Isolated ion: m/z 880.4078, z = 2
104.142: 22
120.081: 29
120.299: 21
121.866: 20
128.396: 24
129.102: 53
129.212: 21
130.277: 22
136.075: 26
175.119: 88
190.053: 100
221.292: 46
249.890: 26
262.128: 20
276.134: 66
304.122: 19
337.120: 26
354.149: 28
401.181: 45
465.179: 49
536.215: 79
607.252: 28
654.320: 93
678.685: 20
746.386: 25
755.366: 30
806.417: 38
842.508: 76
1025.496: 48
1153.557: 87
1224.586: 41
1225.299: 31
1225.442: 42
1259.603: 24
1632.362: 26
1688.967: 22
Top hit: [+42.0106]-M[+15.9949]FQAAGAAQATPSHDAK - 99%
Molecular formula: C74H114N22O26S
Explained intensity: 53%
Bond coverage: 8 of 16
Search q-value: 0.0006
Ions assigned: 654.320: y6 | 755.366: y7 +T | 1025.496: y10 +AQA | 1153.557: y12 +GA | 1224.586: y13 +A | 190.053: b1 +[+42.0106]-M[+15.9949] | 337.120: b2 +F | 465.179: b3 +Q | 536.215: b4 +A | 607.252: b5 +A | 129.102: y1-H2O | 401.181: b3-CH4SO | 276.134: int(FQ) | 120.081: imm. F

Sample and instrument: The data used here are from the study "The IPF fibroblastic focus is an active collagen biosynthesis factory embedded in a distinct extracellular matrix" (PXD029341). Source organism: Homo sapiens. Conditions of this sample: material: lung tissue, laser capture microdissected; clinical group: non-fibrotic control. Digestion: trypsin. Recorded with HCD fragmentation (instrument: Q Exactive HF).